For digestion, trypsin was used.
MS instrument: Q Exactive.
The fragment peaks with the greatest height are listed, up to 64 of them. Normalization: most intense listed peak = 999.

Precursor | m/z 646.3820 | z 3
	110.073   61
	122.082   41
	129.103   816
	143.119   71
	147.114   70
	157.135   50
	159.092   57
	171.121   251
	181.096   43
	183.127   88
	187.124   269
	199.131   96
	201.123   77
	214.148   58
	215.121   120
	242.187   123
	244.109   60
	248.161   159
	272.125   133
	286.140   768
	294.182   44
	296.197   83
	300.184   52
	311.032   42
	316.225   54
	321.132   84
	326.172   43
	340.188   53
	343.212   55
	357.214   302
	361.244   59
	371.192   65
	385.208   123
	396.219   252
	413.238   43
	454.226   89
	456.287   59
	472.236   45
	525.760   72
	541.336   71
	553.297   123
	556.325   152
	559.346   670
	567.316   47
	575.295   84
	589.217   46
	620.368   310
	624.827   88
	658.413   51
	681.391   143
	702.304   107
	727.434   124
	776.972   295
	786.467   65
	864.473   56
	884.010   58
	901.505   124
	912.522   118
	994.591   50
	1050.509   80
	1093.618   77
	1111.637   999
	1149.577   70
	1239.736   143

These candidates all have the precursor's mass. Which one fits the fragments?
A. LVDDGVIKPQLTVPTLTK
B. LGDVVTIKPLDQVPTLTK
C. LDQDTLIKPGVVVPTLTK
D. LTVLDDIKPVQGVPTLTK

B

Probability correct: 99%
Peaks accounted for:
129.103,y1-H2O
143.119,a2
147.114,y1
201.123,int VT
242.187,int IK
248.161,y2
272.125,int GDV
286.140,b3
326.172,int PLD
357.214,a4
361.244,y3
371.192,int GDVV
385.208,b4
413.238,int PTLT
541.336,y5-H2O
553.297,int PLDQV
556.325,y10^2
559.346,y5
567.316,b6-H2O
620.368,y11^2
658.413,y6
681.391,b13-NH3^2
727.434,y13^2
776.972,y14^2
786.467,y7
884.010,y16^2
901.505,y8
912.522,y17^2
1093.618,y10-H2O
1111.637,y10
1239.736,y11